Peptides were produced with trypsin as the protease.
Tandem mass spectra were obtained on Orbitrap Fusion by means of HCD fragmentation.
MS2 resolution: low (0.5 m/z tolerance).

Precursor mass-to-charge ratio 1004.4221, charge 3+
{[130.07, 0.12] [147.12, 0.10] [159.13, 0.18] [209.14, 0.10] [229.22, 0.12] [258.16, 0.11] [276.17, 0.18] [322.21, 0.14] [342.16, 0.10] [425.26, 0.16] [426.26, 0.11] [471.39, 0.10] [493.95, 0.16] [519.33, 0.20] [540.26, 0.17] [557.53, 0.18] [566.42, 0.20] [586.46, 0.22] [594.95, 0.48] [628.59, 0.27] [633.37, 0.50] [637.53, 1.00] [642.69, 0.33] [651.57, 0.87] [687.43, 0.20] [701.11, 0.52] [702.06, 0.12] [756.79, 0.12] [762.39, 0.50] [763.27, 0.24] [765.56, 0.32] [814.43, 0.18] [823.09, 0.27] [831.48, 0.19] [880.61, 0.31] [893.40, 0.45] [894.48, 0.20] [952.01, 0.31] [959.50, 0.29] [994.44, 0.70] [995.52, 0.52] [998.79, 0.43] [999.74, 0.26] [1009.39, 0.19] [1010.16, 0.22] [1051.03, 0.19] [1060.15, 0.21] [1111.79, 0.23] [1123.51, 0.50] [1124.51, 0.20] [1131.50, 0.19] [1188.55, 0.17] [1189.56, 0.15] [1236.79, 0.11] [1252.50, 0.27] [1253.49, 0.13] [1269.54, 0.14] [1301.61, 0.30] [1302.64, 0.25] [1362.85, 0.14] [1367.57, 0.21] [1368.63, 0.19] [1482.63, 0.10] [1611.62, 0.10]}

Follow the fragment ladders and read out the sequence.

From precursor m/z 1004.4221 and charge 3+, the neutral mass comes to 3010.244 Da.

y series, read from the C-terminus, starting from water plus a proton (19.018):
y1 147.12: +128.10 = K/Q
y2 276.17: +129.05 = E
y4 519.33: +243.16 = a gap, perhaps D + K/Q, or E + N, or G + W, or R + S
y5 633.37: +114.04 = N
y6 762.39: +129.02 = E
y7 893.40: +131.01 = M
y8 994.44: +101.04 = T
y9 1123.51: +129.07 = E
y10 1252.50: +128.99 = E
y11 1367.57: +115.07 = D
y12 1482.63: +115.06 = D
y13 1611.62: +128.99 = E
From the final y ion to the whole peptide (MH+): 1399.63 = a gap (residues unknown)

b ladder (N-terminus first), start = proton (1.007):
b(n) 425.26: +424.25 = a gap (residues unknown)
b(n) 540.26: +115.00 = D
b(n) 831.48: +291.22 = a gap, perhaps K/Q + Y
b(n) 959.50: +128.02 = K/Q
b(n) 1131.50: +172.00 = a gap, perhaps A + T, or D + G
b(n) 1188.55: +57.05 = G
b(n) 1301.61: +113.06 = L/I

Joining the ladders at b 1301.61 and y 1611.62: 99.03 = V

Reading, N- to C-terminus: [424.25 Da]D[291.22 Da](K/Q)[172.00 Da]GLVEDDEETMEN[243.16 Da]E(K/Q) (unresolved stretches are given as masses). Each L may be isoleucine.

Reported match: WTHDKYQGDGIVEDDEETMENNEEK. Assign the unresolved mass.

Gap 424.25 -> WTH (424.186)
Gap 291.22 -> KY (291.158)
Gap 172.00 -> GD (172.048)
Gap 243.16 -> NE (243.086)
The whole peptide comes to 3010.241 Da, against 3010.244 measured.

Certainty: almost certain, 99%
Fragment matches:
- 147.12: y1
- 276.17: y2
- 519.33: y4
- 633.37: y5
- 762.39: y6
- 893.40: y7
- 994.44: y8
- 1123.51: y9
- 1252.50: y10
- 1367.57: y11
- 1482.63: y12
- 1611.62: y13
- 1236.79: y21 2+
- 1362.85: y23 2+
- 425.26: b3
- 540.26: b4
- 831.48: b6
- 959.50: b7
- 1131.50: b9
- 566.42: b9 2+
- 1188.55: b10
- 594.95: b10 2+
- 1301.61: b11
- 651.57: b11 2+
- 701.11: b12 2+
- 765.56: b13 2+
- 823.09: b14 2+
- 880.61: b15 2+
- 1009.39: b17 2+
- 1060.15: b18 2+
- 258.16: y2-H2O
- 1051.03: b18-H2O 2+
- 159.13: immonium W
- 763.27: y6 isotope
- 894.48: y7 isotope
- 995.52: y8 isotope
- 1124.51: y9 isotope
- 1189.56: b10 isotope
- 1253.49: y10 isotope
- 1302.64: b11 isotope